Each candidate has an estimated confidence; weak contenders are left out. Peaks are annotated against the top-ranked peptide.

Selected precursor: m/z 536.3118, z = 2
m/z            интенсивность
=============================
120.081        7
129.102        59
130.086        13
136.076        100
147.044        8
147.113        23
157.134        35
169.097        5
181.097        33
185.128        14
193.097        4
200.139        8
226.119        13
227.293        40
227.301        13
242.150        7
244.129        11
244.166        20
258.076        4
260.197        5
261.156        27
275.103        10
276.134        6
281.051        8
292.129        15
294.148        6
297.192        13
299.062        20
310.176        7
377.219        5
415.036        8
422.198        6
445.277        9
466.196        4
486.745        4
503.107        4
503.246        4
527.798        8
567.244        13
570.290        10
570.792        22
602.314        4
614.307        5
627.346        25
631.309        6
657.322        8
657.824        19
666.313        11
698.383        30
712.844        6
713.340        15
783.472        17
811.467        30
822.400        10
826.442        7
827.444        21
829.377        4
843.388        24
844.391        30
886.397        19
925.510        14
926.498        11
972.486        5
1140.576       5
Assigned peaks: 147.113 -> y1 +K; 261.156 -> y2 +N; 445.277 -> y4 +AI; 627.346 -> b5; 698.383 -> b6 +A; 811.467 -> b7 +I; 925.510 -> b8 +N; 129.102 -> y1-H2O; 130.086 -> y1-NH3; 244.129 -> y2-NH3; 783.472 -> a7; 527.798 -> precursor-NH3++
What it could be:
#1 RQ[+0.9840]IIDAINK (confidence 0.95)
Elemental formula: C46H82N14O15
Error: +0.6 ppm
Matched intensity: 28%
Backbone bonds with an ion: 4 of 8
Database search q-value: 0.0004
Protein's organism: Homo sapiens
Residues the ladder does not order: R1-D5

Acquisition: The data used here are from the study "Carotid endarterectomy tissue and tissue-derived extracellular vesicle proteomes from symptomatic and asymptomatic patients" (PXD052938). The specimen is from Homo sapiens. Digestion was done with trypsin. The instrument in this experiment was Orbitrap Exploris 480; ions were fragmented by HCD.